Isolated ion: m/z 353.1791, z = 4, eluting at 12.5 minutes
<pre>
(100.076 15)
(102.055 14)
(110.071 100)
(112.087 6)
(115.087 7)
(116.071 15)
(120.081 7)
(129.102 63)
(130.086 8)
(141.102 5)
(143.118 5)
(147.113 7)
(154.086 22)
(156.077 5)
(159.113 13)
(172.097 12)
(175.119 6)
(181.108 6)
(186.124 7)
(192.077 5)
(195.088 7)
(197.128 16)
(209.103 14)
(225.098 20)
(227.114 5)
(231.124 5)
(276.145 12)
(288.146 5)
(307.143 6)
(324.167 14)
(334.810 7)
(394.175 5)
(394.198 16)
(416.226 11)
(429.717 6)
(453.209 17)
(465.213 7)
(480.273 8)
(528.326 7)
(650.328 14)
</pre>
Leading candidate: HSVEVAHGKASC(cam)K
Probability correct: 99%
Theoretical neutral mass: 1408.6881 Da; Precursor mass error: -0.6 ppm; Intensity explained: 63%; Bond coverage: 10 of 12; Protein: Lysosomal-associated transmembrane protein 5 (LAPTM5, Q13571); Protein positions: 39-51; Protein's organism: Homo sapiens; Order not shown by the fragments: H1-S2, G8-K9
Identified fragments: immonium E (102.055); immonium H (110.071); y1-H2O (129.102); y1-NH3 (130.086); y1 (147.113); int(AH-CO) (181.108); int(GK) (186.124); int(HG) (195.088); int(AH) (209.103); b2 (225.098); y2 (307.143); b3 (324.167); y3 (394.175); y7²⁺ (394.198); y8²⁺ (429.717); b4 (453.209); y4 (465.213); y6 (650.328)

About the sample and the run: In terms of species, the sample is from Homo sapiens. Recorded for this sample: strain: EBV-transformed B-lymphoblastoid cell line; material: cells; medium: RPMI with 10% fetal calf serum; extract: HLA-DQ bound peptides, anti-DQ affinity purification and acid elution; method: nano-LC C18, Q Exactive data-dependent acquisition, positive mode. Fragmentation used: HCD.